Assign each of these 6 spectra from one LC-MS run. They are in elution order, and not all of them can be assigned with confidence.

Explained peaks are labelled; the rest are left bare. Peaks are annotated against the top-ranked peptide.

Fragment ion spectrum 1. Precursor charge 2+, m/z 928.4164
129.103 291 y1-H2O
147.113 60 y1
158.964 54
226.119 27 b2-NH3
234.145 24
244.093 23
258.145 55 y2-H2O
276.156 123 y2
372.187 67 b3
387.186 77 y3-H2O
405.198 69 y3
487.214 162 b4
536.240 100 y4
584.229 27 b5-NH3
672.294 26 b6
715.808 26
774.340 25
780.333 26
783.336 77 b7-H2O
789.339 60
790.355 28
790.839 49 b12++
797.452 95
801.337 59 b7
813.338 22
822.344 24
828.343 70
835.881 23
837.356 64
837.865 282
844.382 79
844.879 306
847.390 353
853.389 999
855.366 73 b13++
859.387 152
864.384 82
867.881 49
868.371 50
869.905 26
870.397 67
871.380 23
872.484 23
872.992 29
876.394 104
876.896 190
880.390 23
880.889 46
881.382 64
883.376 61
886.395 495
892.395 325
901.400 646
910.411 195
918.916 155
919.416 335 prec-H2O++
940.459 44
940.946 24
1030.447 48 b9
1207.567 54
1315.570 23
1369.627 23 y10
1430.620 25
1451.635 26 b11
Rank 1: KNEDNAETQK[Hex]MEEK (good)
Cleavages seen: 9 of 13
Stretches of unproven order: K1-E3, N5-A6, T8-Q9

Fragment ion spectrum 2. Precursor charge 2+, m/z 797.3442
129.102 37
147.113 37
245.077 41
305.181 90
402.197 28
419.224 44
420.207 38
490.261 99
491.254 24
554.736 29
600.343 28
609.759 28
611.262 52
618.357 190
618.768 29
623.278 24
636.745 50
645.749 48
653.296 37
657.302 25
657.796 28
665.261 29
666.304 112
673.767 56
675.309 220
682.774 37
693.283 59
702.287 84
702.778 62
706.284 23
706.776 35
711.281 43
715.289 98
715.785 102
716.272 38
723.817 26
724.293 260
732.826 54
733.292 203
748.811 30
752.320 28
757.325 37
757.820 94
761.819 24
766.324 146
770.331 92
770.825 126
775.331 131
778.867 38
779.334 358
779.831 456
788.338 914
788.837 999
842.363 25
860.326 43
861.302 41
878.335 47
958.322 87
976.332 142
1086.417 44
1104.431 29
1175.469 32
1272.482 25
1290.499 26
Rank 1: none found

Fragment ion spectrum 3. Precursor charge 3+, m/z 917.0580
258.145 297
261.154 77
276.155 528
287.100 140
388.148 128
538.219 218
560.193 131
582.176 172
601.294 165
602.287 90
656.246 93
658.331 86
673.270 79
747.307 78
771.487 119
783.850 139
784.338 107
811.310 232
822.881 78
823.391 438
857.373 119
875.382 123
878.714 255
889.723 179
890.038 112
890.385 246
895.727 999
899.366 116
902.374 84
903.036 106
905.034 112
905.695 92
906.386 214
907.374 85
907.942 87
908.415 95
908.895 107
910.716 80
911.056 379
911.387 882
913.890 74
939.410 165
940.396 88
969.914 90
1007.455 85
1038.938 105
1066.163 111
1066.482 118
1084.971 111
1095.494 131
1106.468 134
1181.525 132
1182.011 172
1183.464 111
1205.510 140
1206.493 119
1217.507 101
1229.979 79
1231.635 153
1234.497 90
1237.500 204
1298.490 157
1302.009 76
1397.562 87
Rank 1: no reliable match

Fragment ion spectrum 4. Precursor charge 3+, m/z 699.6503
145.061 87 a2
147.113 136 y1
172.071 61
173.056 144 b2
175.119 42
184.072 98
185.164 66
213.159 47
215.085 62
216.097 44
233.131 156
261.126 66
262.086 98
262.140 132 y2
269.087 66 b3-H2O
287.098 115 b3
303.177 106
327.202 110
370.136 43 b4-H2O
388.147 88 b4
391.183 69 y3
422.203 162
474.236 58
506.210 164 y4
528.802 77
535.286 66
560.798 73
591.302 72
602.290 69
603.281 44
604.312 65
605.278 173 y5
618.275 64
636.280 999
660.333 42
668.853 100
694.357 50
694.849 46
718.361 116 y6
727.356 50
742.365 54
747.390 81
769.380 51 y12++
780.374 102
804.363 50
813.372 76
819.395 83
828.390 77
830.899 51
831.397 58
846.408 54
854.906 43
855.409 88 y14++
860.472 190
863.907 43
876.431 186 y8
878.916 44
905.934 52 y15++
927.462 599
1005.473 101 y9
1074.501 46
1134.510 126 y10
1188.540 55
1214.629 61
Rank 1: DGNTGDIK[Hex]EEGTLVDEDK (fair)

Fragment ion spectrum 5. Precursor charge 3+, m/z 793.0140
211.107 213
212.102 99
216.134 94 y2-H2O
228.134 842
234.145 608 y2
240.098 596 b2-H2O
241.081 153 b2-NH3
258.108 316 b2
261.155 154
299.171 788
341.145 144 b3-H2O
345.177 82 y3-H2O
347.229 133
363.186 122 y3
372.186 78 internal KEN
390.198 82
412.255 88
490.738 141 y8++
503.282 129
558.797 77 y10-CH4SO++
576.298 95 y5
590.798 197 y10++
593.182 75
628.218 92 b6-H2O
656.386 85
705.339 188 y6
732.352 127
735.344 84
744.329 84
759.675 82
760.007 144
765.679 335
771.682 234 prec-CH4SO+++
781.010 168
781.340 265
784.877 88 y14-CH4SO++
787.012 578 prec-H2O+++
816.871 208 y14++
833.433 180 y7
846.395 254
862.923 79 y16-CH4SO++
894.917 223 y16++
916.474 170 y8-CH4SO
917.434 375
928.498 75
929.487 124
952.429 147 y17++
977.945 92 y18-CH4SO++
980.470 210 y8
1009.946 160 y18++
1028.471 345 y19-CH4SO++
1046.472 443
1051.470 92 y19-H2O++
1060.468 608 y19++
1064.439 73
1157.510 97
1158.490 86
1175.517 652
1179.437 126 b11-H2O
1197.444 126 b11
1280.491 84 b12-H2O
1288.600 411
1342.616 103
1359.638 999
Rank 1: EQTDDGVSVEDTVM[Oxidation]KENVESK + a sodium ion in place of a proton (+21.982 Da) (site open) (good)

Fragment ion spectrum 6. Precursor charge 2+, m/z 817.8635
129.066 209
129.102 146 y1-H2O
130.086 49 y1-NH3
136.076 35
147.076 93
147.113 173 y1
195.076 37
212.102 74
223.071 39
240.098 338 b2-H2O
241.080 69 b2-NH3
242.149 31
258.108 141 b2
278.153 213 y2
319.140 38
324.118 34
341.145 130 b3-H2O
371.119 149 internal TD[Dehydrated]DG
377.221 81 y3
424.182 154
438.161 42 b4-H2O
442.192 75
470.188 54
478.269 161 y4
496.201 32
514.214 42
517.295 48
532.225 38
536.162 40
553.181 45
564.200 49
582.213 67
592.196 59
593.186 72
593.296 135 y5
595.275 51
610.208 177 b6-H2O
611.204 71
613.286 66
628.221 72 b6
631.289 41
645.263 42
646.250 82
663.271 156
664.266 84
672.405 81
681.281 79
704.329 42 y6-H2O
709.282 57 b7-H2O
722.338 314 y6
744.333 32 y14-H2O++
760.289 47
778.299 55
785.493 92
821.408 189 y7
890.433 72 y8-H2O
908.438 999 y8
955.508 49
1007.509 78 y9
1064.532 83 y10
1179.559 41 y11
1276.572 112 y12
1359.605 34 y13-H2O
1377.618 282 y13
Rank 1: EQTD[Dehydrated]DGVSVEDTVMK (good); or EQT[Dehydrated]DDGVSVEDTVMK (speculative)
Too few site-determining ions to place the modification firmly.
Cleavages seen: 13 of 14
Stretches of unproven order: E1-Q2

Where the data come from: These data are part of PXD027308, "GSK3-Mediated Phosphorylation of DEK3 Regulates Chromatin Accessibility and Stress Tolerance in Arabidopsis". Sampled organism(s): Arabidopsis thaliana. Experimental condition: material: seedling nuclei; time: 10 days old; genotype: DEK3 T313D-GFP (phospho-mimic); treatment: GFP immunoprecipitation; extract: anti-GFP pull-down of cross-linked nuclear extract. The digest was prepared with trypsin. Acquisition: HCD on Q Exactive.